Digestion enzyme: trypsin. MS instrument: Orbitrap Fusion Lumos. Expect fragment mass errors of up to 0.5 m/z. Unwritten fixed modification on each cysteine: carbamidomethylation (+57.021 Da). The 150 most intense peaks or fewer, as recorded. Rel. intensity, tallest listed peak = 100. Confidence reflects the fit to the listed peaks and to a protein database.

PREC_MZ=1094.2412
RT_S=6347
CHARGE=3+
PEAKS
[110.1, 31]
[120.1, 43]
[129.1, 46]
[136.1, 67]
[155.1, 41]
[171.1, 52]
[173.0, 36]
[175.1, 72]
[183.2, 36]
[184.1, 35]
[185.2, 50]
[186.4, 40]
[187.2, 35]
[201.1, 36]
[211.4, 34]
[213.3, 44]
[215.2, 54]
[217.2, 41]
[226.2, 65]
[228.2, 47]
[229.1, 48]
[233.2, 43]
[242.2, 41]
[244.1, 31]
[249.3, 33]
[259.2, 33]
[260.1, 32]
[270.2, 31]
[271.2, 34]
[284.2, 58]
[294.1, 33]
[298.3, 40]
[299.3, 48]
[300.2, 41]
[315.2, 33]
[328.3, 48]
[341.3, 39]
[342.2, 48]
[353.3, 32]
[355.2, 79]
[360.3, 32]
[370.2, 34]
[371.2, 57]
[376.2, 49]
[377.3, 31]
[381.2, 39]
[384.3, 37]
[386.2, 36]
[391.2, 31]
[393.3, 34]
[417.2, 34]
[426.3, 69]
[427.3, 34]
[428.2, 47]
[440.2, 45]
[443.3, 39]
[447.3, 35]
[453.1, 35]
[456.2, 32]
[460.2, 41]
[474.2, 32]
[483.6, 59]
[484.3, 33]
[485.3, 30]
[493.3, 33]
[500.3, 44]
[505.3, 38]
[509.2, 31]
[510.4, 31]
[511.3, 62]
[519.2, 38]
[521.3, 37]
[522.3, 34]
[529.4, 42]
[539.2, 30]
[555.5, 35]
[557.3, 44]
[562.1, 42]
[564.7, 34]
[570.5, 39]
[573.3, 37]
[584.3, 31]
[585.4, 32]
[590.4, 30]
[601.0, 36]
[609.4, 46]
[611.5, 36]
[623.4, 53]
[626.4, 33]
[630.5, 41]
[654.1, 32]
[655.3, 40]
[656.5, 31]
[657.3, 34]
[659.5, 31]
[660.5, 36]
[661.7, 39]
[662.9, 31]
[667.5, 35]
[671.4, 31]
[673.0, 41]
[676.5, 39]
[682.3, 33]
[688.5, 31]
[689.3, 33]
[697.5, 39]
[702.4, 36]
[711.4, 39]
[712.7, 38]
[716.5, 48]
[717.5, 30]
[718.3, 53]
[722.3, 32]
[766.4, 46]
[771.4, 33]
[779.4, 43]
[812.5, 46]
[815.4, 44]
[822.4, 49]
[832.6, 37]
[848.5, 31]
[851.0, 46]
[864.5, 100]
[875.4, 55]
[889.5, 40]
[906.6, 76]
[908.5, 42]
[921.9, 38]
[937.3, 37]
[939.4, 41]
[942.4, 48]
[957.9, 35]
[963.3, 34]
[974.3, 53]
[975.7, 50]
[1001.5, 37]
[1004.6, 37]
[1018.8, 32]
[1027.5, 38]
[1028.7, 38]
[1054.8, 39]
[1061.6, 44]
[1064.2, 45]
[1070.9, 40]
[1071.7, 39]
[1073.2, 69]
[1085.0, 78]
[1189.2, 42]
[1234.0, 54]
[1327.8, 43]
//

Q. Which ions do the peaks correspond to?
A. 175.1 (y_1 +R); 371.2 (y_3 +VP); 557.3 (y_5 +AD); 864.5 (y_8 +PPI); 1027.5 (y_9 +Y); 1327.8 (y_11 +HY); 229.1 (b_2 +DL); 328.3 (b_3 +V); 201.1 (a_2); 110.1 (immonium H); 136.1 (immonium Y)

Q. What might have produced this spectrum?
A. DLVVHPGAGNPDGTVLNALLHYYPPIADVPR - almost certain

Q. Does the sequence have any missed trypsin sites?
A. It has none.

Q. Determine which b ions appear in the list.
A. b2 and b3.